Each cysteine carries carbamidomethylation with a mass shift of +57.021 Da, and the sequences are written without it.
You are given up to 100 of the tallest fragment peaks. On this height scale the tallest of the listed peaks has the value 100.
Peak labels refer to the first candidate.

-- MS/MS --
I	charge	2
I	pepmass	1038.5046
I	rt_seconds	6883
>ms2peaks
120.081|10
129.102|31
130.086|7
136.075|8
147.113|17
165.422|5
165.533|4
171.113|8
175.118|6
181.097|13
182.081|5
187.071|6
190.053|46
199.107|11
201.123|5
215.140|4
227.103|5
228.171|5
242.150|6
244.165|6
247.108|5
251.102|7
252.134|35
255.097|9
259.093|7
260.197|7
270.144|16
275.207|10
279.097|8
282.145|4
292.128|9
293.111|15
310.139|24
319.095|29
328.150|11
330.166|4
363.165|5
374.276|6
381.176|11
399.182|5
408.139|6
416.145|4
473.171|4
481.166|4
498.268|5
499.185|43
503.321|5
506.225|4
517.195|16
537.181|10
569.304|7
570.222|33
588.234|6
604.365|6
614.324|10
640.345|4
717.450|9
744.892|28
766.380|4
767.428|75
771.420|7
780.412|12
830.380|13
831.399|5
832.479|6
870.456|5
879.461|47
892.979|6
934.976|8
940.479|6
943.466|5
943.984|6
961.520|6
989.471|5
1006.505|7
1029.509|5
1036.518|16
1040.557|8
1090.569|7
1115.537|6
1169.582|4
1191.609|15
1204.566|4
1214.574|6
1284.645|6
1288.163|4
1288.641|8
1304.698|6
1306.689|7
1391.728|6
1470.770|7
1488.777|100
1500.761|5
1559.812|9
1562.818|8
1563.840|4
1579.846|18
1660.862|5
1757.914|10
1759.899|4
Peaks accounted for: 147.113 -> y1, 275.207 -> y2, 374.276 -> y3, 503.321 -> y4, 604.365 -> y5, 717.450 -> y6, 832.479 -> y7, 961.520 -> y8, 1090.569 -> y9, 1191.609 -> y10, 1304.698 -> y11, 1391.728 -> y12, 1488.777 -> y13, 744.892 -> y13++, 1559.812 -> y14, 780.412 -> y14++, 1660.862 -> y15, 1757.914 -> y16, 879.461 -> y16++, 943.984 -> y17++, 190.053 -> b1, 319.095 -> b2, 416.145 -> b3, 517.195 -> b4, 588.234 -> b5, 129.102 -> y1-H2O, 130.086 -> y1-NH3, 1470.770 -> y13-H2O, 870.456 -> y16-H2O++, 934.976 -> y17-H2O++, 255.097 -> b2-CH4SO, 499.185 -> b4-H2O, 570.222 -> b5-H2O, 1006.505 -> prec-CH4SO++, 1029.509 -> prec-H2O++, 171.113 -> int(PT-CO), 181.097 -> int(PT-H2O), 199.107 -> int(PT), 201.123 -> int(SL), 215.140 -> int(LT), 227.103 -> int(EP), 228.171 -> int(VK), 252.134 -> int(PTA-H2O), 259.093 -> int(EE), 270.144 -> int(PTA), 310.139 -> int(EPT-H2O), 328.150 -> int(EPT), 330.166 -> int(DLT)
ID: (+42.01)-M(+15.99)EPTAPSLTEEDLTEVKK
Probability correct: 99%
Monoisotopic mass: 2074.9980 Da | Mass error: -1.6 ppm | Bonds covered: 17 of 17 | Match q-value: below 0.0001 | Protein: B-cell lymphoma/leukemia 10 (BCL10, O95999) | Protein positions: 1-18 | Observed mass: 2074.995 Da | Order not fixed by the main ion series: none

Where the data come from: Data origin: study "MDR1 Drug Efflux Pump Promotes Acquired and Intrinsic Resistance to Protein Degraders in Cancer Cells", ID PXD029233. The sample was obtained from Homo sapiens. Sample conditions: strain: SUM159; material: cancer cells; resistance: MZ1-resistant; extract: total proteome. Digestion was done with trypsin. Fragmented by HCD.